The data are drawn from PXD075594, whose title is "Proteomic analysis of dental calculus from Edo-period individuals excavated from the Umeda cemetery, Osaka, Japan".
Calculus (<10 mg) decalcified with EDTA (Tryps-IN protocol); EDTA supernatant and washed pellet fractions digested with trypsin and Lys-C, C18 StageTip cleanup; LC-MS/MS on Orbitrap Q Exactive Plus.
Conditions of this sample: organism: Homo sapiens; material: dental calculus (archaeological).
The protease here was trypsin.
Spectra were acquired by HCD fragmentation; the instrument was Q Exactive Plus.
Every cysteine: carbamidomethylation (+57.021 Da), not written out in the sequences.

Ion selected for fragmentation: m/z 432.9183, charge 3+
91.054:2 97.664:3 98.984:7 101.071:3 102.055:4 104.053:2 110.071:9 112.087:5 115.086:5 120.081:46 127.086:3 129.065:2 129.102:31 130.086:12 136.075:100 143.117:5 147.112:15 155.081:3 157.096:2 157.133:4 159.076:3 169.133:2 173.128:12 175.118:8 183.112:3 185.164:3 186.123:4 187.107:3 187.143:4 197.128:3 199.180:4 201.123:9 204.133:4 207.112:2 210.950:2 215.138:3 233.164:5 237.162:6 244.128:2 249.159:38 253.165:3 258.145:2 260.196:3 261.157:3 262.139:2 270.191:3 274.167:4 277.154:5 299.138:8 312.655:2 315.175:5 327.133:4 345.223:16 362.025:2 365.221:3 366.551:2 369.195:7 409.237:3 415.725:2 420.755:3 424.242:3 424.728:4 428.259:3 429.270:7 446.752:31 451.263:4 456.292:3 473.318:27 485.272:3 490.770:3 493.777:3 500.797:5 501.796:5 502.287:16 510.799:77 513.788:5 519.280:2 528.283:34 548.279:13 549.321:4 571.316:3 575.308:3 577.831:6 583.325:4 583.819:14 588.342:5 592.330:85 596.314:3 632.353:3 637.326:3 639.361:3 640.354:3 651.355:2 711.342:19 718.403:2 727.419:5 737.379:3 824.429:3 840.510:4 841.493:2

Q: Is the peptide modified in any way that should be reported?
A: Nope.

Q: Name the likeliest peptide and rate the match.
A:
  LYYLRDLRGK (99%)

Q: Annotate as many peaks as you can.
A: 147.11: y1, 204.13: y2, 473.32: y4, 237.16: y4(2+), 588.34: y5, 429.27: y7(2+), 510.80: y8(2+), 592.33: y9(2+), 277.15: b2, 824.43: b6, 129.10: y1-H2O, 130.09: y1-NH3, 186.12: y2-H2O, 187.11: y2-NH3, 456.29: y4-NH3, 571.32: y5-NH3, 727.42: y6-NH3, 840.51: y7-NH3, 420.76: y7-NH3(2+), 501.80: y8-H2O(2+), 502.29: y8-NH3(2+), 583.33: y9-H2O(2+), 583.82: y9-NH3(2+), 249.16: a2, 270.19: int. LR, 299.14: int. YY-CO, 327.13: int. YY, 548.28: int. YLRD, 596.31: int. YYLR, 112.09: imm. R-NH3, 136.08: imm. Y

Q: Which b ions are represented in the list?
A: b2 and b6.

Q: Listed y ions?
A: y1, y2, y4, y5, y7, y8 and y9.

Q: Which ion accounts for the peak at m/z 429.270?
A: m/z 429.270 corresponds to y7(2+), i.e. the last 7 residues (LRDLRGK), charge 2+.